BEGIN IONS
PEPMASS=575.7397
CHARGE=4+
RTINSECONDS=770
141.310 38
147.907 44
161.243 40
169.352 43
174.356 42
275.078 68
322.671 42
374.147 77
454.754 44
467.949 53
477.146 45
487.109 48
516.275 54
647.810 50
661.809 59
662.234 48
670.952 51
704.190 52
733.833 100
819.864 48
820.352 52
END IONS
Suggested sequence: (cam)-C(cam)GVC(cam)QGDGSSC(cam)THVTGNYRK
Confidence in the match: 40%
Measured neutral mass: 2298.930 Da
Ions assigned:
275.078: b(2)
374.147: b(3)
661.809: y(11)²⁺
662.234: b(5)
733.833: y(13)²⁺
819.864: y(15)²⁺

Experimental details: Derived from Mus musculus. The sample: strain: HEK293T (expression host); material: purified recombinant ADAMTSL2-Myc-6xHis protein. Protease: trypsin. The instrument was Q Exactive, and the fragmentation method was HCD.